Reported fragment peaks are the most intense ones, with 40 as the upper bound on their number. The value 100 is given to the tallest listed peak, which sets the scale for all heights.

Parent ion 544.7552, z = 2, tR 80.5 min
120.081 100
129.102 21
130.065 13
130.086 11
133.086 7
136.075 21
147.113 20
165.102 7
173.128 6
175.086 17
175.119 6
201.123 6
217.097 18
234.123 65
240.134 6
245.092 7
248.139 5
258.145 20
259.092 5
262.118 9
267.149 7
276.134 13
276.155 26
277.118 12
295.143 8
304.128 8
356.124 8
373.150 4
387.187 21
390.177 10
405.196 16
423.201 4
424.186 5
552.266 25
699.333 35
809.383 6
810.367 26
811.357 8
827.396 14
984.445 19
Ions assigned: y1 +K at 147.113, y2 +E at 276.155, y3 +E at 405.196, y4 +F at 552.266, y5 +F at 699.333, y6 +Q at 827.396, b2 +NF at 262.118, b3 +Q at 390.177, y1-H2O at 129.102, y1-NH3 at 130.086, y2-H2O at 258.145, y3-H2O at 387.187, y6-H2O at 809.383, y6-NH3 at 810.367, b2-NH3 at 245.092, b3-NH3 at 373.150, a2 at 234.123, int. FQ-CO at 248.139, int. EE at 259.092, int. FF-CO at 267.149, int. FQ at 276.134, int. FE at 277.118, int. FF at 295.143, int. FQF at 423.201, int. FFE at 424.186, immonium F at 120.081
Interpretation: NFQFFEEK
Probability: 99%
Modifications: none
Chemical formula: C52H69N11O15
Error: -1.5 ppm
Intensity explained: 77%
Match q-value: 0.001

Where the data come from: The sample was sourced from Marchantia polymorpha. Protease for the digest: trypsin. The spectra come from Orbitrap Exploris 480, and fragmentation was by HCD.